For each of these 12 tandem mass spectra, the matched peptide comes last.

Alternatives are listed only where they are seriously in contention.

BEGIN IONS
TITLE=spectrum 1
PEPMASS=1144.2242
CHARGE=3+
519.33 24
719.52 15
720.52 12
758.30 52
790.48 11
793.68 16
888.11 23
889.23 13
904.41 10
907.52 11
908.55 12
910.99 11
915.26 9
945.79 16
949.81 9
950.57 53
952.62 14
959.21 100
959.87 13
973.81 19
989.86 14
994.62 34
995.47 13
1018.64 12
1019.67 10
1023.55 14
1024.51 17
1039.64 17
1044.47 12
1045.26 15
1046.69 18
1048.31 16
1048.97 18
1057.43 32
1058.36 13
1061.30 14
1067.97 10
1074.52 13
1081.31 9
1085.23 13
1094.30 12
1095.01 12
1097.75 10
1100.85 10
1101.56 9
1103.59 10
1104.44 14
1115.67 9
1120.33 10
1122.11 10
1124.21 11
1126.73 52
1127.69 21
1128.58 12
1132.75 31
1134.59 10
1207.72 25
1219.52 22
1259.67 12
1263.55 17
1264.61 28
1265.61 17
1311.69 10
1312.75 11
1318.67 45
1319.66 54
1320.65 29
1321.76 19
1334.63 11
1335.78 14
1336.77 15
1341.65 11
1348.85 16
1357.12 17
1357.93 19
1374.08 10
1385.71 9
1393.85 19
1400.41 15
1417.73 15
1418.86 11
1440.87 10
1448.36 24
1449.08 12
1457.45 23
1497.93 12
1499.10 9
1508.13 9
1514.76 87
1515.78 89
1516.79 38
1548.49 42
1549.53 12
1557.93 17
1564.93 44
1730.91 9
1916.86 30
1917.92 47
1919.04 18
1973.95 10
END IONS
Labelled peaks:
| m/z | ion |
|---|---|
| 519.33 | y(5) |
| 719.52 | y(7) |
| 790.48 | y(8) |
| 904.41 | y(9) |
| 907.52 | b(8) |
| 959.21 | b(18)++ |
| 994.62 | b(9) |
| 995.47 | b(9) iso1 |
| 1018.64 | y(10) |
| 1019.67 | y(10) iso1 |
| 1023.55 | y(20)++ |
| 1057.43 | b(20)++ |
| 1074.52 | b(10)-NH3 |
| 1132.75 | y(11) |
| 1318.67 | y(12) |
| 1319.66 | y(25)++ |
| 1357.12 | b(25)++ |
| 1385.71 | b(12) |
| 1400.41 | b(26)++ |
| 1417.73 | y(13) |
| 1418.86 | y(13) iso1 |
| 1514.76 | y(14) |
| 1515.78 | y(29)++ |
| 1916.86 | b(18) |
Peptide: FRPSSAFNSPFFTTNSGAPVWNNNASLTVGSR [high, 90%]
Calculated mass: 3429.6491 Da | Explained intensity: 35%

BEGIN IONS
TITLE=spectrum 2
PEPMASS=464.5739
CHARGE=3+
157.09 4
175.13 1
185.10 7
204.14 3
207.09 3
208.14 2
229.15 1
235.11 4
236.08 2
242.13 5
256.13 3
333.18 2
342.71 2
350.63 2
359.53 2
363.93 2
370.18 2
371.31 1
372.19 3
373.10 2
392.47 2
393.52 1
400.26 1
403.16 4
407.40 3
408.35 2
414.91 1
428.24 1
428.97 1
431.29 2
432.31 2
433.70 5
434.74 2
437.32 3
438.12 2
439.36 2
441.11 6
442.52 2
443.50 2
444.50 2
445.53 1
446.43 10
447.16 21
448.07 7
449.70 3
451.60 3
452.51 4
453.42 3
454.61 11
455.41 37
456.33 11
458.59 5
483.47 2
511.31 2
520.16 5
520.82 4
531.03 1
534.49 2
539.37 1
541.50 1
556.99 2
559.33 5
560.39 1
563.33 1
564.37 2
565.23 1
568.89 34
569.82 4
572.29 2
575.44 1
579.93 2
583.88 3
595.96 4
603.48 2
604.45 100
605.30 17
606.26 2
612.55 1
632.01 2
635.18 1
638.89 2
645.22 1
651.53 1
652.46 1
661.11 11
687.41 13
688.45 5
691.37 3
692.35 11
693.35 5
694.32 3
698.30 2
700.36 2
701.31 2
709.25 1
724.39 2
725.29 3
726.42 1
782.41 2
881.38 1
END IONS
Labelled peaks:
| m/z | ion |
|---|---|
| 157.09 | a(2) |
| 185.10 | b(2) |
| 559.33 | b(10)++ |
| 568.89 | y(9)++ |
| 604.45 | y(10)++ |
| 661.11 | y(11)++ |
Peptide: ALAPHFEDVHQK [very high, 99%]
Calculated mass: 1390.6993 Da | Explained intensity: 32%

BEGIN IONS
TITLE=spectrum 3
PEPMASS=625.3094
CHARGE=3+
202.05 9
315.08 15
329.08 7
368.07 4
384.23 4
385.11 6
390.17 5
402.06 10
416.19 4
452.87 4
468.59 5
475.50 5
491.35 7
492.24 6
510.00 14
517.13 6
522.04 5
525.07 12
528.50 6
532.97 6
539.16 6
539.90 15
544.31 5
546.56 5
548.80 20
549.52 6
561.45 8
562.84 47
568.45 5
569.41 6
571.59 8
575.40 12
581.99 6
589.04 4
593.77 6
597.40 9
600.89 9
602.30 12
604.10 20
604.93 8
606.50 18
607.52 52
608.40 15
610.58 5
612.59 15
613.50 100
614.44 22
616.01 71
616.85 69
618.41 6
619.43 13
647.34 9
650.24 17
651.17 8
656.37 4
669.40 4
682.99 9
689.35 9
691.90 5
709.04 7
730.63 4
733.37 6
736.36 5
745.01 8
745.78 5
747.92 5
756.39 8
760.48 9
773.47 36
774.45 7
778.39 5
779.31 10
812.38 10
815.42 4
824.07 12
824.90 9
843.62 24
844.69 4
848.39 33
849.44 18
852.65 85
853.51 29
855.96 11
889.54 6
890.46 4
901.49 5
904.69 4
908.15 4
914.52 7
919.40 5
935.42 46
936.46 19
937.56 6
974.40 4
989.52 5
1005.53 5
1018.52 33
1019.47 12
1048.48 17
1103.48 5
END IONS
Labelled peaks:
| m/z | ion |
|---|---|
| 329.08 | b(4) |
| 548.80 | b(12)++ |
| 604.10 | y(11)++ or b(13)-H2O++ |
| 606.50 | y(18)+++ |
| 619.43 | precursor-H2O+++ |
| 647.34 | b(14)-H2O++ |
| 650.24 | y(6) |
| 651.17 | y(6) iso1 |
| 656.37 | b(14)++ |
| 682.99 | b(15)-H2O++ |
| 691.90 | b(15)++ |
| 745.01 | y(14)++ |
| 756.39 | b(16)++ |
| 773.47 | y(15)++ |
| 778.39 | y(7) |
| 824.07 | y(16)++ |
| 843.62 | y(17)-H2O++ |
| 852.65 | y(17)++ |
Peptide: GLGTGGKPELGEQSAEESK [very high, 99%]
Calculated mass: 1872.9065 Da | Explained intensity: 23%

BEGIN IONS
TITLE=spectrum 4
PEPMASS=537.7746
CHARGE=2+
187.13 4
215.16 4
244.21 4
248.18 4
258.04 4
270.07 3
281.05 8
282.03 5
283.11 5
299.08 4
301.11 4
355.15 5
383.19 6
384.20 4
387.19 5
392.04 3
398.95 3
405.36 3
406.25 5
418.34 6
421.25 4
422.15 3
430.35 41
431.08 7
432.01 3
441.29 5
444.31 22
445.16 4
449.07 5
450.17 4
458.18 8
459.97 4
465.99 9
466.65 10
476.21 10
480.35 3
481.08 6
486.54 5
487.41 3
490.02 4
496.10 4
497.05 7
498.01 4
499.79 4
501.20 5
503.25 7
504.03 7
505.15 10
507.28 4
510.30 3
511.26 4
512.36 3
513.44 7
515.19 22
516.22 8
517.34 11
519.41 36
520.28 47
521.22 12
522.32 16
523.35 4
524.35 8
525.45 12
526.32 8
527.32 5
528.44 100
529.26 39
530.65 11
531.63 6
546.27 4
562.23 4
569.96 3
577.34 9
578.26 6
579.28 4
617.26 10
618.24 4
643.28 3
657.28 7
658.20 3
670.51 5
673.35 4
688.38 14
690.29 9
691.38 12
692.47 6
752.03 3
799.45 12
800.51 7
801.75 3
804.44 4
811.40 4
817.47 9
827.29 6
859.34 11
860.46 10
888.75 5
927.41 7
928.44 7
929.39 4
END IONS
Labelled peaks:
| m/z | ion |
|---|---|
| 187.13 | b(2) |
| 248.18 | y(2) |
| 258.04 | b(3) |
| 387.19 | b(4) |
| 418.34 | y(4) |
| 458.18 | b(5) |
| 511.26 | b(6)-H2O |
| 528.44 | precursor-H2O++ |
| 546.27 | y(5) |
| 617.26 | y(6) |
| 618.24 | y(6) iso1 |
| 657.28 | b(7) |
| 658.20 | b(7) iso1 |
| 688.38 | y(7) |
| 799.45 | y(8)-H2O or a(9) |
| 817.47 | y(8) |
| 827.29 | b(9) |
Peptide: DAAEAAQGLTK [very high, 99%]
Calculated mass: 1073.5353 Da | Explained intensity: 24%

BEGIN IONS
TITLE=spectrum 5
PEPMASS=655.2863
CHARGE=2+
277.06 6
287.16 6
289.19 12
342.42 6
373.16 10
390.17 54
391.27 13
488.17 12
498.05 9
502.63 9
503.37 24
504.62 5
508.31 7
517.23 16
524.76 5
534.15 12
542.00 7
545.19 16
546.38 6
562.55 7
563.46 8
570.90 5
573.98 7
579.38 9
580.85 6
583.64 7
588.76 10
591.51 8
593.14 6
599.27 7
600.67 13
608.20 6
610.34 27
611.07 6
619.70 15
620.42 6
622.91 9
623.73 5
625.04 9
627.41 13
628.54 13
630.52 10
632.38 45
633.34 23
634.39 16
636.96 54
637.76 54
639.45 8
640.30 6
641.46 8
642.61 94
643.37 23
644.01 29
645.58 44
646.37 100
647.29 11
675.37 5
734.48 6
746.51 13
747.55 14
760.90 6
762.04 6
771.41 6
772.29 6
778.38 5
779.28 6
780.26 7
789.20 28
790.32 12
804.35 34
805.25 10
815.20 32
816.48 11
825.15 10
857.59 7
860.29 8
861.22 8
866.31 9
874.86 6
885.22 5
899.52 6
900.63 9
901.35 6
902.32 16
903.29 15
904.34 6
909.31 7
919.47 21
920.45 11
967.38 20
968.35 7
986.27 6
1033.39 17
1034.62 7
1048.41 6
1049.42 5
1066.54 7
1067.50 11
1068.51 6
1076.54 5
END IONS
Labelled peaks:
| m/z | ion |
|---|---|
| 277.06 | b(2) |
| 289.19 | y(2) |
| 373.16 | b(3)-H2O or y(3)-NH3 |
| 390.17 | y(3) |
| 488.17 | b(4)-H2O |
| 503.37 | y(4) |
| 517.23 | y(9)++ |
| 545.19 | b(5)-H2O |
| 546.38 | b(5)-H2O iso1 |
| 632.38 | y(5) |
| 633.34 | y(5) iso1 |
| 646.37 | precursor-H2O++ |
| 747.55 | y(6) |
| 804.35 | y(7) |
| 805.25 | y(7) iso1 |
| 901.35 | y(8)-H2O |
| 902.32 | b(8)-H2O or y(8)-NH3 |
| 919.47 | y(8) |
| 1033.39 | y(9) |
Peptide: EFNDGDEITNR [very high, 99%]
Calculated mass: 1308.5582 Da | Explained intensity: 31%

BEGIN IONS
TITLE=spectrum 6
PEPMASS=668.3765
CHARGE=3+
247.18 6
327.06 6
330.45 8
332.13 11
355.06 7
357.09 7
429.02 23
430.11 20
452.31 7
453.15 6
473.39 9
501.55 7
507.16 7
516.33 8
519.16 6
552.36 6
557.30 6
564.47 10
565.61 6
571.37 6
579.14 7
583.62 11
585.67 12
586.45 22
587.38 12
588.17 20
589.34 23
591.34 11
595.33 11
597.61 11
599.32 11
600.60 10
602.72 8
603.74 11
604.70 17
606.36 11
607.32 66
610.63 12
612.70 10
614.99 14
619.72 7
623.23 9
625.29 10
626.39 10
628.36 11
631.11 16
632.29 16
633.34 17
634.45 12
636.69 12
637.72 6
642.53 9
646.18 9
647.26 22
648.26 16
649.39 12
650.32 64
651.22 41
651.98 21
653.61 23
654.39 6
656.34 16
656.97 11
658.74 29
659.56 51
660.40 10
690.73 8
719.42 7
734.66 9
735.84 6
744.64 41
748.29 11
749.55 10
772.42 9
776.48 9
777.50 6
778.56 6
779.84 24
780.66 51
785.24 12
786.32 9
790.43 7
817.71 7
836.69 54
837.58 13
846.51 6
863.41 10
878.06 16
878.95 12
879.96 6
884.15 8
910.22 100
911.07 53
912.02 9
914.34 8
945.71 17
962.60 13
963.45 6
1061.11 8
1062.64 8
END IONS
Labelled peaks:
| m/z | ion |
|---|---|
| 332.13 | b(3) |
| 516.33 | b(5) |
| 607.32 | y(16)+++ |
| 744.64 | y(13)++ |
| 776.48 | b(7) |
| 777.50 | b(7) iso1 |
| 779.84 | y(14)++ |
| 836.69 | y(15)++ |
| 910.22 | y(16)++ |
| 945.71 | y(17)++ |
Peptide: LAM(+15.99)LAFLGFLIQHNLTGK [high, 90%]
Calculated mass: 2002.1074 Da | Explained intensity: 22%

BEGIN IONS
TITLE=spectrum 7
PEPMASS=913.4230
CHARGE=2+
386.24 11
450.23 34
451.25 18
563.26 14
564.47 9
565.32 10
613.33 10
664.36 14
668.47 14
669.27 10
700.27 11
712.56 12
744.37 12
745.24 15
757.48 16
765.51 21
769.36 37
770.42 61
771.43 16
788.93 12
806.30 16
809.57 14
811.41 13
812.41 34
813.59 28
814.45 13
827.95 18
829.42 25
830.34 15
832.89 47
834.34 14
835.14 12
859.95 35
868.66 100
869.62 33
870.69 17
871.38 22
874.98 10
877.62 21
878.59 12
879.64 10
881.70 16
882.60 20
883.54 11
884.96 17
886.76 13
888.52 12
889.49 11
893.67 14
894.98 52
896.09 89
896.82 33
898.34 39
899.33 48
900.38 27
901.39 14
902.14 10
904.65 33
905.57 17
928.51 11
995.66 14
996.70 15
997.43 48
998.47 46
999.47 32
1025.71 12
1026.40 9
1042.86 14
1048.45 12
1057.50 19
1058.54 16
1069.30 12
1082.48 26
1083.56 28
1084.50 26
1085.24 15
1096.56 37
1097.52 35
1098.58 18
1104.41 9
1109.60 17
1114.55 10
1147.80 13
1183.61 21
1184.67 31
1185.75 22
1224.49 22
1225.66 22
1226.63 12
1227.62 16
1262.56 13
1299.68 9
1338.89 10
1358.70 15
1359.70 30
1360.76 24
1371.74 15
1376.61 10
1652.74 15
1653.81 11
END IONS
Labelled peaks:
| m/z | ion |
|---|---|
| 565.32 | y(4) |
| 769.36 | y(6) |
| 811.41 | b(8)-H2O |
| 812.41 | b(8)-NH3 |
| 829.42 | b(8) |
| 830.34 | b(8) iso1 |
| 898.34 | y(7) |
| 904.65 | precursor-H2O++ |
| 928.51 | b(9) |
| 997.43 | y(8) |
| 1057.50 | b(10) |
| 1058.54 | b(10) iso1 |
| 1096.56 | y(9) |
| 1114.55 | b(11) |
| 1224.49 | y(10) |
Peptide: SAENSLQVVEGM(+15.99)QFDR [very high, 99%]
Calculated mass: 1824.8312 Da | Explained intensity: 17%

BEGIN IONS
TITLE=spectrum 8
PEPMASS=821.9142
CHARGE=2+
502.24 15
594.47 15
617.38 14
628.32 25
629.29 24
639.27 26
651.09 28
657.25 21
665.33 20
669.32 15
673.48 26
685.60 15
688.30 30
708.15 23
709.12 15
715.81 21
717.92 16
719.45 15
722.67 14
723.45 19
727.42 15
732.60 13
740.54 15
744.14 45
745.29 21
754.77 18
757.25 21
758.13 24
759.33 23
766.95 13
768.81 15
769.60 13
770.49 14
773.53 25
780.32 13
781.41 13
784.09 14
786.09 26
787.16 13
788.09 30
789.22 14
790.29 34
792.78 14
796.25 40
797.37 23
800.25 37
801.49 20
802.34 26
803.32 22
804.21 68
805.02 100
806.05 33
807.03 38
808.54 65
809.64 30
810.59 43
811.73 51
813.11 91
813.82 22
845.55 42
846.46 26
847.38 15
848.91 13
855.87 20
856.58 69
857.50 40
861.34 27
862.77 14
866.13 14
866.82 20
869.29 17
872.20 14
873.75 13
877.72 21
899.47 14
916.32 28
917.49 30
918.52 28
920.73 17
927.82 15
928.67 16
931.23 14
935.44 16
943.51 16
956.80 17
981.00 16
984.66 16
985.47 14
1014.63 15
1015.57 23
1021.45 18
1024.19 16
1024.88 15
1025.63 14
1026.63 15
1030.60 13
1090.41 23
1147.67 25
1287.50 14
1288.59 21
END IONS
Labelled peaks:
| m/z | ion |
|---|---|
| 673.48 | y(5) |
| 727.42 | b(6) |
| 744.14 | y(6) |
| 745.29 | y(6) iso1 |
| 813.11 | precursor-H2O++ |
| 845.55 | y(7) |
| 846.46 | y(7) iso1 |
| 899.47 | b(8) |
| 916.32 | y(8) |
| 1287.50 | y(11) |
Peptide: ELIEEIATADTYFK [high, 90%]
Calculated mass: 1641.8138 Da | Explained intensity: 13%

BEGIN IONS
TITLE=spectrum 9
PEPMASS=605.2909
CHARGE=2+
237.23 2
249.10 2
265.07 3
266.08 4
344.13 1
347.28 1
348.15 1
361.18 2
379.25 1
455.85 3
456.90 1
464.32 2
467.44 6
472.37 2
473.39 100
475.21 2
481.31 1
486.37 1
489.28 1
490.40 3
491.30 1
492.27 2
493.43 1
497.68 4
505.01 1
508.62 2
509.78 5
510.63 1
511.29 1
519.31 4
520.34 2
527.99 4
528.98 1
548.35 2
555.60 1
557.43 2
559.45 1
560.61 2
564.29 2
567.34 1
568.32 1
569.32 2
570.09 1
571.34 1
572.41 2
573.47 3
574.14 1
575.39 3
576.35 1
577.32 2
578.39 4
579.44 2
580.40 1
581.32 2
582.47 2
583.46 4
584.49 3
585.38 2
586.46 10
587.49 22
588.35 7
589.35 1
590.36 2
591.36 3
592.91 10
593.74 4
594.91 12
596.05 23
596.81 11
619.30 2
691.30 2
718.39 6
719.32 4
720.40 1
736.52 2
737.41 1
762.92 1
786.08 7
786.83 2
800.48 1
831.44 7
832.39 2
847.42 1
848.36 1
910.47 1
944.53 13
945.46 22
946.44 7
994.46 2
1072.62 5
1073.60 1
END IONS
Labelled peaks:
| m/z | ion |
|---|---|
| 265.07 | b(2) |
| 473.39 | y(9)++ |
| 519.31 | y(5) |
| 586.46 | b(5)-H2O |
| 596.05 | precursor-H2O++ |
| 831.44 | y(8)-NH3 |
| 832.39 | y(8)-NH3 iso1 |
| 945.46 | y(9) |
| 946.44 | y(9) iso1 |
Peptide: YTPELSGDATR [very high, 98%]
Calculated mass: 1208.5673 Da | Explained intensity: 43%

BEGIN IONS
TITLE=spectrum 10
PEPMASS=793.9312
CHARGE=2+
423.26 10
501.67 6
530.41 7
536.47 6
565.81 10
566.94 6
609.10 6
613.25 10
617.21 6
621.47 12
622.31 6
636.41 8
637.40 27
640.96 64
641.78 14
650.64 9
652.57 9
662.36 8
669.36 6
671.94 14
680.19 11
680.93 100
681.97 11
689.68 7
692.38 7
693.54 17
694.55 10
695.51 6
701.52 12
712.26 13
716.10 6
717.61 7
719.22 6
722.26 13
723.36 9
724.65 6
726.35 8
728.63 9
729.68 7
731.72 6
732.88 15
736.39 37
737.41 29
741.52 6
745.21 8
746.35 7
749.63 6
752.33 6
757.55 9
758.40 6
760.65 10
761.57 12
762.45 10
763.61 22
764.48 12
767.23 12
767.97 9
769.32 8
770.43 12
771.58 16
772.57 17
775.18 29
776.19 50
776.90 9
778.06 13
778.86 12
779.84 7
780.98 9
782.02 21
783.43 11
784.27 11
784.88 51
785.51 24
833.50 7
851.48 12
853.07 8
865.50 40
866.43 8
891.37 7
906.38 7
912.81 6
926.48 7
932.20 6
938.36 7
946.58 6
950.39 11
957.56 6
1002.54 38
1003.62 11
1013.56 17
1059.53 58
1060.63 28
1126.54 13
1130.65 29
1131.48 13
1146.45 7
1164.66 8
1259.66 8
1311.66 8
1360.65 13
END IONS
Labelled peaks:
| m/z | ion |
|---|---|
| 423.26 | y(3) |
| 530.41 | y(9)++ |
| 565.81 | y(10)++ |
| 637.40 | y(5) |
| 680.93 | y(12)++ |
| 722.26 | b(7) |
| 736.39 | y(6) |
| 784.88 | precursor-H2O++ |
| 833.50 | b(8)-H2O |
| 851.48 | b(8) |
| 865.50 | y(7) |
| 866.43 | y(7) iso1 |
| 950.39 | b(9) |
| 1002.54 | y(8) |
| 1003.62 | y(8) iso1 |
| 1059.53 | y(9) |
| 1060.63 | y(9) iso1 |
| 1130.65 | y(10) |
| 1131.48 | y(10) iso1 |
| 1164.66 | b(11) |
| 1259.66 | y(11) |
| 1311.66 | b(12) |
| 1360.65 | y(12) |
Peptide: LLTEAGHEVTLFTR [very high, 99%]
Calculated mass: 1585.8464 Da | Explained intensity: 39%

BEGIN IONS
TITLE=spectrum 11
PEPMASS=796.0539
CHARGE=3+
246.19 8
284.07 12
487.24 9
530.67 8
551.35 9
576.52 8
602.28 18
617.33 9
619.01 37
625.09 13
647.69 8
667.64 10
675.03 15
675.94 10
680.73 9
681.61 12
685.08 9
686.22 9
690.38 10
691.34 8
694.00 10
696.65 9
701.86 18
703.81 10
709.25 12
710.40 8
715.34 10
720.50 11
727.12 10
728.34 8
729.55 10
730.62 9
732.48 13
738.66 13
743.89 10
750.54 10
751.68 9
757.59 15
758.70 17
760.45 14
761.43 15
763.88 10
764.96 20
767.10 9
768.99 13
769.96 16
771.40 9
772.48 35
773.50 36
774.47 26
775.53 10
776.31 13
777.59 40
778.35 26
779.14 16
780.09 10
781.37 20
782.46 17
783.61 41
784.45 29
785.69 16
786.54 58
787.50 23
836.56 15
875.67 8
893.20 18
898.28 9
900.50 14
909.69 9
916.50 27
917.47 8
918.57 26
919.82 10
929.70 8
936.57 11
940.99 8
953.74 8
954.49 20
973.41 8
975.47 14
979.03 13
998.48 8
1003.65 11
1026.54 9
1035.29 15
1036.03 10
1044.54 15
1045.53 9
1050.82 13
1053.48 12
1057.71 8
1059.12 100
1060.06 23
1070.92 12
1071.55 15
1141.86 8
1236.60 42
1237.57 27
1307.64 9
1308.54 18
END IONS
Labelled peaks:
| m/z | ion |
|---|---|
| 246.19 | y(2) |
| 487.24 | y(5) |
| 551.35 | b(6) |
| 602.28 | y(6) |
| 715.34 | y(7) |
| 743.89 | b(14)++ |
| 772.48 | y(8) |
| 836.56 | b(16)++ |
| 893.20 | b(17)++ |
| 900.50 | y(9) |
| 918.57 | y(17)++ |
| 953.74 | y(18)++ |
| 979.03 | b(19)++ |
| 1053.48 | b(11) |
| 1059.12 | y(20)++ |
| 1070.92 | b(21)++ |
Peptide: GLVPLAGSNDESWC(+57.02)QGLDGLAAR [very high, 99%]
Calculated mass: 2385.1383 Da | Explained intensity: 20%

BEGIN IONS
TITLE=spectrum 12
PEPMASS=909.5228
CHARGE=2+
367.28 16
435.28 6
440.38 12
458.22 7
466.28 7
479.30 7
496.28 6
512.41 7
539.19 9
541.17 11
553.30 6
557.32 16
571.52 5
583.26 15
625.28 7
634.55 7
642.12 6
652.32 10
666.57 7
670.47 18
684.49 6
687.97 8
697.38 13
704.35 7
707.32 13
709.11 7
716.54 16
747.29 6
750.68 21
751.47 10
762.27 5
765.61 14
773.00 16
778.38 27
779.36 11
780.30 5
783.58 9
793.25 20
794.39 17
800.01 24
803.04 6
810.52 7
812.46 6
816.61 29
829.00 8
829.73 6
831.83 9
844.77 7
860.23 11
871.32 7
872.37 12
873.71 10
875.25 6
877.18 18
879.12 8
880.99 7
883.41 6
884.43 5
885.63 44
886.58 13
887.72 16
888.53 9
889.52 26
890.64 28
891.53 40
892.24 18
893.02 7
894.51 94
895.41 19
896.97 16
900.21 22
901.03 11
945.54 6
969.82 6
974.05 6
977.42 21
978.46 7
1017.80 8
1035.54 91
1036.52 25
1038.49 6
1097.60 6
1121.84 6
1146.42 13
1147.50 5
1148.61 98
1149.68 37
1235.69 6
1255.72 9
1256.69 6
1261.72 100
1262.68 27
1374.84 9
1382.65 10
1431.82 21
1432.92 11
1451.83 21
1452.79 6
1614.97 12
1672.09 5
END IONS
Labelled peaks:
| m/z | ion |
|---|---|
| 367.28 | y(3) |
| 479.30 | y(4)-NH3 |
| 496.28 | y(4) |
| 557.32 | b(6) |
| 583.26 | y(5) |
| 652.32 | b(7)-H2O |
| 670.47 | b(7) |
| 687.97 | y(12)++ |
| 697.38 | y(6) |
| 716.54 | y(13)++ |
| 773.00 | y(14)++ |
| 783.58 | b(8) |
| 810.52 | y(7) |
| 816.61 | y(15)++ |
| 860.23 | y(16)++ |
| 894.51 | b(9)-NH3 |
| 895.41 | b(9)-NH3 iso1 |
| 1035.54 | y(9) |
| 1036.52 | y(9) iso1 |
| 1121.84 | b(11) |
| 1148.61 | y(10) |
| 1149.68 | y(10) iso1 |
| 1235.69 | b(12) |
| 1261.72 | y(11) |
| 1262.68 | y(11) iso1 |
| 1374.84 | y(12) |
| 1431.82 | y(13) |
| 1432.92 | y(13) iso1 |
| 1451.83 | b(14) |
| 1452.79 | b(14) iso1 |
| 1614.97 | b(15) |
Peptide: VSSLGIILKPLNSEYGK [very high, 99%]
Calculated mass: 1817.0299 Da | Explained intensity: 50%

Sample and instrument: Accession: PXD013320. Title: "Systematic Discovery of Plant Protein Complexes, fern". Organism(s): Ceratopteris richardii. Protein digestion was performed with trypsin. Source instrument: Orbitrap Fusion. Low-resolution MS/MS; allow 0.5 m/z on fragment masses.